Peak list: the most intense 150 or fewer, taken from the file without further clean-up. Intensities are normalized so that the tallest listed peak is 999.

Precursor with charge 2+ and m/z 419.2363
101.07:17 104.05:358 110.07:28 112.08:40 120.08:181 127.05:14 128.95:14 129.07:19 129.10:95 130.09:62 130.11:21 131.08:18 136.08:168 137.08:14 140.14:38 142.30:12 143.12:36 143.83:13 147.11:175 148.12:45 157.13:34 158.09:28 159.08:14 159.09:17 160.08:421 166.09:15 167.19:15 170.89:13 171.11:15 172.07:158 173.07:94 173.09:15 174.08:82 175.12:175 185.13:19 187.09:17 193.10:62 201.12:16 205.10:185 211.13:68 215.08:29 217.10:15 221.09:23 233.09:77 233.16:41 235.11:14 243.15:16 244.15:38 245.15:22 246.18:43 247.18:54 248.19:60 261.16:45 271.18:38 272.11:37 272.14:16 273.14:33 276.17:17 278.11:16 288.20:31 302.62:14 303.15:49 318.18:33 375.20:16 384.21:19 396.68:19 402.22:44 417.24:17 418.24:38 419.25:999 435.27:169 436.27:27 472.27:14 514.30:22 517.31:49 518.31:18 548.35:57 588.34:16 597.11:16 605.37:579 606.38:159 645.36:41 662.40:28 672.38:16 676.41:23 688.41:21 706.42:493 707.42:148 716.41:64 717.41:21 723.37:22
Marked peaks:
y1 175.12
y2 288.20
y3 435.27
y4 548.35
y5 605.37
y6 706.42
b2 233.09
y1-NH3 158.09
y2-NH3 271.18
y5-NH3 588.34
y6-H2O 688.41
b2-H2O 215.08
b3-H2O 272.11
a2 205.10
internal TG-CO 131.08
internal GI-CO 143.12
internal TG 159.08
internal GI 171.11
internal IF-CO 233.16
internal IF 261.16
internal GIF 318.18
M immonium 104.05
F immonium 120.08
y3 isotope 436.27
y5 isotope 606.38
y6 isotope 707.42
Proposed peptides:
  MTGIFLR (0.99)
Mods: none; Monoisotopic mass: 836.4578 Da; Precursor error: +0.2 ppm; Matched intensity: 45%; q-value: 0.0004; Precursor neutral mass: 836.458 Da

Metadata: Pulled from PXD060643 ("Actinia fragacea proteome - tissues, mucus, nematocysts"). Taxon: Actinia fragacea. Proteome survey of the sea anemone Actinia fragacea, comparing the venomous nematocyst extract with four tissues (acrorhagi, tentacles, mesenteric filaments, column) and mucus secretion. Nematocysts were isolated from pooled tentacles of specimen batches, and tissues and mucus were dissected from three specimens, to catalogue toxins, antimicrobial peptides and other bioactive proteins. Recorded for this sample: material: nematocysts; extract: SDT buffer protein extract, trypsin digest. The digest was prepared with trypsin. Spectrometer: Q Exactive HF.